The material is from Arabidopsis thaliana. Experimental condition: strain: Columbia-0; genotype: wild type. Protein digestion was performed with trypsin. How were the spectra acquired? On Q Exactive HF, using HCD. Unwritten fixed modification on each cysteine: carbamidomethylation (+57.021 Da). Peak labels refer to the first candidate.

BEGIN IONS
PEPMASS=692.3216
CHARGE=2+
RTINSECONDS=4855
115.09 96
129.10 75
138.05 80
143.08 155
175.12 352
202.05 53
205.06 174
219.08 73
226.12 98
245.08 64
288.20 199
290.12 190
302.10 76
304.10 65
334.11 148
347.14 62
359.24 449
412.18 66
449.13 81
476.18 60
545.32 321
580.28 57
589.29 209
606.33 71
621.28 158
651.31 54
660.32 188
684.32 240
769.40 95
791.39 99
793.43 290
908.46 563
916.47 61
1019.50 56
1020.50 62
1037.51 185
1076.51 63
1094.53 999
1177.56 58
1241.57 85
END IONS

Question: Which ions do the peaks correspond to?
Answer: 115.09 a2+, 143.08 b2+, 175.12 y1+, 205.06 int(M[Oxidation]G), 219.08 int(AM[Oxidation]), 226.12 b3-CH4SO+, 245.08 int(ED), 288.20 y2+, 290.12 b3+, 302.10 int(GED), 334.11 int(M[Oxidation]GE), 347.14 b4+, 359.24 y3+, 412.18 b5-CH4SO+, 449.13 int(M[Oxidation]GED), 476.18 b5+, 545.32 y4+, 589.29 y10-CH4SO++, 621.28 y10++, 660.32 prec-CH4SO++, 793.43 y6+, 908.46 y7+, 1019.50 y8-H2O+, 1020.50 y8-H2O+ iso1, 1037.51 y8+, 1076.51 y9-H2O+, 1094.53 y9+, 1177.56 y10-CH4SO+, 1241.57 y10+

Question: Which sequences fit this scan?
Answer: AAM[Oxidation]GEDTFWAIR
Estimated probability: 0.99

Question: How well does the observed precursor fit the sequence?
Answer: m/z calculated: 692.3217. Resulting error: -0.2 ppm.

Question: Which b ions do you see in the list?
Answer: b2, b3, b4 and b5.